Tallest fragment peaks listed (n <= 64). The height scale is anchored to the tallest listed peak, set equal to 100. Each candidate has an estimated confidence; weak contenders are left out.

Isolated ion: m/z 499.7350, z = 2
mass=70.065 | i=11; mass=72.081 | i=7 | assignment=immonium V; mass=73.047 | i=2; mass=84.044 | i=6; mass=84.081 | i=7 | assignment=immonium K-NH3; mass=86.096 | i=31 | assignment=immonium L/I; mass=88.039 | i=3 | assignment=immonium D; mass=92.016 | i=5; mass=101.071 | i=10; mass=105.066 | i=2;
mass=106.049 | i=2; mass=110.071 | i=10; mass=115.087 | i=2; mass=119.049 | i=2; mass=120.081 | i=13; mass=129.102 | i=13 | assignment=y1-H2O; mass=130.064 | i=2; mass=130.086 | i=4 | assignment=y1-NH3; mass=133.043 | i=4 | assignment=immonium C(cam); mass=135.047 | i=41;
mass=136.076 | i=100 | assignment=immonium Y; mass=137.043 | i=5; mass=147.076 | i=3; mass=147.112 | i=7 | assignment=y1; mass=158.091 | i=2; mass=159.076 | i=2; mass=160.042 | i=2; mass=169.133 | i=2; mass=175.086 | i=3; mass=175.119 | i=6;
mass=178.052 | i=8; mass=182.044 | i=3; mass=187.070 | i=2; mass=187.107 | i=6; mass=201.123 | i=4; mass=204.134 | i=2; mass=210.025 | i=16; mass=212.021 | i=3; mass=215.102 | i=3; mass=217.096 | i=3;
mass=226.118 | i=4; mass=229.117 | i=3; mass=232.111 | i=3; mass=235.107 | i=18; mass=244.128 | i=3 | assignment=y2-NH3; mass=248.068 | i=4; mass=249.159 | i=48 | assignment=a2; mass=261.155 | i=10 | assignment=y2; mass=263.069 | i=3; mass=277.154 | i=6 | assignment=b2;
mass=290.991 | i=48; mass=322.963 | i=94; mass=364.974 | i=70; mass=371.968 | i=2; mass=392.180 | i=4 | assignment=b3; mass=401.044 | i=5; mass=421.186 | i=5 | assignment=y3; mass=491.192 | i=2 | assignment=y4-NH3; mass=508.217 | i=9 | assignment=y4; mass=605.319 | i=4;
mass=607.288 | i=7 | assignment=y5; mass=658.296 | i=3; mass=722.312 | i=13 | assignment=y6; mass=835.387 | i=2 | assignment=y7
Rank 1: YLDVSC[Carbamidomethyl]NK
Chance of being right: 99%
Other candidates: none
Modified residues: carbamidomethylation on C6
Formula: C42H67N11O15S
Calculated mass: 997.4539 Da
Matched intensity: 39%
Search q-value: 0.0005
Protein: Leucine-rich repeat-containing protein 34 (Lrrc34, Q9DAM1)
Organism: Mus musculus
Measured neutral mass: 997.455 Da

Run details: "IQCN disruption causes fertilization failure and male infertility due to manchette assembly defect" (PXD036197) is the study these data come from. The sample comes from Mus musculus. Conditions of this sample: strain: C57BL/6J; material: testis; time: 8 weeks of age; extract: calmodulin immunoprecipitation eluate. Protease for the digest: trypsin. MS used: Q Exactive HF. Note that fragments of known charge are reported as if singly charged.